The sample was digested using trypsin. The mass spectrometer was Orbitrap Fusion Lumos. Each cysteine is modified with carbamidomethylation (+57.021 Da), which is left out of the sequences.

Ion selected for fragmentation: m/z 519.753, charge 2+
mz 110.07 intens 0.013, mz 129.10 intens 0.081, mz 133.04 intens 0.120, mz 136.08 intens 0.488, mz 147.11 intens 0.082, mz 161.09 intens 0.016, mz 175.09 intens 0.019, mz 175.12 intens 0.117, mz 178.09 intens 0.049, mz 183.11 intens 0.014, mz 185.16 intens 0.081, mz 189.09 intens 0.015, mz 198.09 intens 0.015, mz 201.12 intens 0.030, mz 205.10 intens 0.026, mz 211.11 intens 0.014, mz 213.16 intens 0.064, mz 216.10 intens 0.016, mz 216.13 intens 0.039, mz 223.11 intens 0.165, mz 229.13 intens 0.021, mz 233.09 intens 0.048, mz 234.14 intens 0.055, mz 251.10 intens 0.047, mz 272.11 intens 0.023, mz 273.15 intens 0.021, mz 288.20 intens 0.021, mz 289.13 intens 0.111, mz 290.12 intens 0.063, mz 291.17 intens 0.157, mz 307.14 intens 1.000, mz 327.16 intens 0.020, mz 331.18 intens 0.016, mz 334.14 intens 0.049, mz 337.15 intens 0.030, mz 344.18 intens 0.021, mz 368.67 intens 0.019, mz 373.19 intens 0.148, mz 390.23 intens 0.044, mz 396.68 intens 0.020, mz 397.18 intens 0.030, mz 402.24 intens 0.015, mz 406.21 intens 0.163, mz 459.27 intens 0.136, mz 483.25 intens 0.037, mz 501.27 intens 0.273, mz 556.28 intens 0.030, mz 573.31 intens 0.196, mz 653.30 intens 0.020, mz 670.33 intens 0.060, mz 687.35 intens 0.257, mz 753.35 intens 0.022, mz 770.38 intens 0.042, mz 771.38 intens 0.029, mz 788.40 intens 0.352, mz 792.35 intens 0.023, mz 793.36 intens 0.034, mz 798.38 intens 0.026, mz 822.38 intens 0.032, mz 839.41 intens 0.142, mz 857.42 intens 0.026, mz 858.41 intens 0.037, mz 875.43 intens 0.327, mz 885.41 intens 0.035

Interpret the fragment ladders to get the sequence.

Given a precursor m/z of 519.753 and a charge of 2+, the neutral mass equals 1037.491 Da.

We read the y series from the C-terminus, starting from water plus a proton (19.018):
y1 175.12: +156.10 = R
y2 288.20: +113.08 = L/I
y3 402.24: +114.04 = N
y4 459.27: +57.03 = G
y5 573.31: +114.04 = N
y6 687.35: +114.04 = N
y7 788.40: +101.05 = T
y8 875.43: +87.03 = S
Remaining mass between the last y ion and MH+: 163.07 = Y

The sequence assigned to this spectrum is YSTNNGNIR, and its computed mass is 1037.489 Da. The mass differences alone cannot distinguish L from I.

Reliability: high, 99%
Matched peaks: {"175.12": "y1", "288.20": "y2", "402.24": "y3", "459.27": "y4", "573.31": "y5", "687.35": "y6", "344.18": "y6^2", "788.40": "y7", "875.43": "y8", "251.10": "b2", "556.28": "y5-NH3", "670.33": "y6-NH3", "770.38": "y7-H2O", "771.38": "y7-NH3", "857.42": "y8-H2O", "858.41": "y8-NH3", "233.09": "b2-H2O", "334.14": "b3-H2O", "223.11": "a2", "161.09": "int(ST-CO)", "189.09": "int(ST)", "198.09": "int(TN-H2O)", "216.10": "int(TN)", "136.08": "Imm-Y"}